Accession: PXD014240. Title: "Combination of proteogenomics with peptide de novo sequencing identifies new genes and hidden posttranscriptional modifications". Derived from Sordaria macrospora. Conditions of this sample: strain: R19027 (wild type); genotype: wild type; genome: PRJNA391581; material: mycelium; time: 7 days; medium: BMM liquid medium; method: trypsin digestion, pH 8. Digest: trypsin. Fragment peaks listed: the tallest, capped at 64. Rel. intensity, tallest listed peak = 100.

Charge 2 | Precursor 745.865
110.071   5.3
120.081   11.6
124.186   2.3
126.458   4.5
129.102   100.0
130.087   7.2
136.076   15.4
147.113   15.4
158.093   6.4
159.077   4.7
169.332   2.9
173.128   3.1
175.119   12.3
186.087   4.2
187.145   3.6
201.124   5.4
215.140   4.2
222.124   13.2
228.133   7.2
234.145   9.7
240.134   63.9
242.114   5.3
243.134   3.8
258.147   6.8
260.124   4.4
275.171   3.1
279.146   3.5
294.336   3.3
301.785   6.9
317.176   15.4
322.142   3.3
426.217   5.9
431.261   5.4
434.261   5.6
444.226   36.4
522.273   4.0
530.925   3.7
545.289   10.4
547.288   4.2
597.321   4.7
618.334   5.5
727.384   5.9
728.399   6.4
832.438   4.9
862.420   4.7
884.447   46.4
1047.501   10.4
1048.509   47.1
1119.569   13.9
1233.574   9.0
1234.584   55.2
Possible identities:
1. EKWYGTEYSLSK, almost certain, 99%
PTMs: none
Chemical formula: C69H99N15O22
Calculated mass: 1489.7089 Da
Matched intensity: 52%
Backbone bonds with an ion: 7 of 11
Source protein: Uncharacterized protein (SMACR_12071, A0A8S8ZY69)
Residues: 674-685
Residues the ladder does not order: E1-K2, G5-E7, S9-L10
Explained peaks:
110.071   5.3 [none]
120.081   11.6 [none]
124.186   2.3 [none]
126.458   4.5 [none]
129.102   100.0 [y1-H2O+]
130.087   7.2 [y1-NH3+]
136.076   15.4 [Y immonium]
147.113   15.4 [y1+]
158.093   6.4 [none]
159.077   4.7 [none]
169.332   2.9 [none]
173.128   3.1 [none]
175.119   12.3 [none]
186.087   4.2 [none]
187.145   3.6 [none]
201.124   5.4 [none]
215.140   4.2 [none]
222.124   13.2 [none]
228.133   7.2 [none]
234.145   9.7 [y2+]
240.134   63.9 [b2-H2O+]
242.114   5.3 [none]
243.134   3.8 [none]
258.147   6.8 [b2+]
260.124   4.4 [none]
275.171   3.1 [none]
279.146   3.5 [none]
294.336   3.3 [none]
301.785   6.9 [none]
317.176   15.4 [none]
322.142   3.3 [int. YGT]
426.217   5.9 [b3-H2O+]
431.261   5.4 [none]
434.261   5.6 [y4+]
444.226   36.4 [b3+]
522.273   4.0 [none]
530.925   3.7 [none]
545.289   10.4 [none]
547.288   4.2 [none]
597.321   4.7 [y5+]
618.334   5.5 [none]
727.384   5.9 [none]
728.399   6.4 [none]
832.438   4.9 [none]
862.420   4.7 [none]
884.447   46.4 [y8+]
1047.501   10.4 [y9+]
1048.509   47.1 [none]
1119.569   13.9 [none]
1233.574   9.0 [y10+]
1234.584   55.2 [none]